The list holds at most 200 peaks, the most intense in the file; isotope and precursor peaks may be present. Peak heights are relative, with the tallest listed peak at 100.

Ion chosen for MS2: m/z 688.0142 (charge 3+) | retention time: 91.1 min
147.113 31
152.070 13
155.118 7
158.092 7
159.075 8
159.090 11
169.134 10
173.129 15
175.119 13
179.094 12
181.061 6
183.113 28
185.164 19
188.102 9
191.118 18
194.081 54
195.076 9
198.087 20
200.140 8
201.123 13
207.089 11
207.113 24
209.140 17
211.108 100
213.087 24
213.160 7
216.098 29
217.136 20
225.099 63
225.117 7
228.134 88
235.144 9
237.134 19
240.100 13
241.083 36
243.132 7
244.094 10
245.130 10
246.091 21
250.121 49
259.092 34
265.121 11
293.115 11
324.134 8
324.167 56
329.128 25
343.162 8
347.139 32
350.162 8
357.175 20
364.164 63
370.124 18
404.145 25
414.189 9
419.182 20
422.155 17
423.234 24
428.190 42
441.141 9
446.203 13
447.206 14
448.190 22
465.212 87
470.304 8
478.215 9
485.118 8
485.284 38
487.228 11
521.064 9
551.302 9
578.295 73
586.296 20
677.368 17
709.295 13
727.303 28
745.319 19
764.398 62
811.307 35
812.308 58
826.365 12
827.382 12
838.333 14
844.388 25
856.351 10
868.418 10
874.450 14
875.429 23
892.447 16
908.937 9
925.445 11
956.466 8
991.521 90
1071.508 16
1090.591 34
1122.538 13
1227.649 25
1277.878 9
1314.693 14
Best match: VQEEYVSHVVQSVLTNCK, probability 0.99
Mods: none
Calculated mass: 2061.0201 Da
Precursor error: +0.3 ppm
Bonds covered: 14 of 17
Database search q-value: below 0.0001
Residues whose order the peaks leave open: V1-Q2, E4-V6
Annotation:
| m/z | ion |
|---|---|
| 147.11 | y1 |
| 185.16 | int(VL-CO) |
| 188.10 | int(QS-CO) |
| 198.09 | int(QS-H2O) |
| 200.14 | a2 |
| 207.09 | int(SH-H2O) |
| 209.14 | int(HV-CO) |
| 211.11 | b2-NH3 |
| 213.16 | int(VL) |
| 216.10 | int(QS) |
| 225.10 | int(SH) |
| 228.13 | b2 |
| 237.13 | int(HV) |
| 241.08 | int(EE-H2O) |
| 250.12 | y2 |
| 259.09 | int(EE) |
| 293.12 | int(EY) |
| 324.17 | int(VSH) |
| 347.14 | y3-NH3 |
| 357.18 | b3 |
| 364.16 | y3 |
| 404.15 | int(EEY-H2O) |
| 422.16 | int(EEY) |
| 423.23 | int(VSHV) |
| 447.21 | y4-H2O |
| 448.19 | y4-NH3 |
| 465.21 | y4 |
| 478.22 | b8-NH3²⁺ |
| 487.23 | int(YVSH) |
| 578.30 | y5 |
| 677.37 | y6 |
| 764.40 | y7 |
| 874.45 | y8-H2O |
| 875.43 | y8-NH3 |
| 892.45 | y8 |
| 991.52 | y9 |
| 1071.51 | b9 |
| 1090.59 | y10 |
| 1227.65 | y11 |
| 1314.69 | y12 |

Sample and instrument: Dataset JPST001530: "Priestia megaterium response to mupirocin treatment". The biological source of the sample is Priestia megaterium NBRC 15308 = ATCC 14581. Proteomic analysis of Priestia megaterium cells on a Q Exactive mass spectrometer. Experimental condition: strain: NBRC 15308 (ATCC 14581). Protein cleavage by trypsin. Source instrument: Q Exactive.